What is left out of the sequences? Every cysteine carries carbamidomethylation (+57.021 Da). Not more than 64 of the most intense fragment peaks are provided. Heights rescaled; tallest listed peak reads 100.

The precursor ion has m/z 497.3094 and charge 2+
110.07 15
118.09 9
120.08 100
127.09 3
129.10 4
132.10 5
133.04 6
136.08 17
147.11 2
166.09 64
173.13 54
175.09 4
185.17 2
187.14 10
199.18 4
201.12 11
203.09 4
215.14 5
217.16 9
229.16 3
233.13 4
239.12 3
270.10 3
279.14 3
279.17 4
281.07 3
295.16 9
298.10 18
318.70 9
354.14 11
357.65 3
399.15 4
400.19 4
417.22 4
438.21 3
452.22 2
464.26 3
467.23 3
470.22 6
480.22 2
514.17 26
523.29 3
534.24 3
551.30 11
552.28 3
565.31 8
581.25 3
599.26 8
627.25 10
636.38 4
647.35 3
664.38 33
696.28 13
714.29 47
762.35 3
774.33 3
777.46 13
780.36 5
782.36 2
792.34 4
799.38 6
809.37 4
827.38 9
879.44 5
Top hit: ILSHNVIVV
Reliability: possible
Competing matches: none
Annotated peaks:
- 110.07: imm. H
- 118.09: y1
- 199.18: a2
- 217.16: y2
- 565.31: b5
- 636.38: a6
- 647.35: b6-NH3
- 664.38: b6
- 777.46: b7

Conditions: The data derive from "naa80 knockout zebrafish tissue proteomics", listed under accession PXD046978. The sample analysed here came from Danio rerio. Experimental condition: material: gut; genotype: wild type. Protease for the digest: trypsin. The fragmentation method was HCD, and the measurements were made on Orbitrap Exploris 480.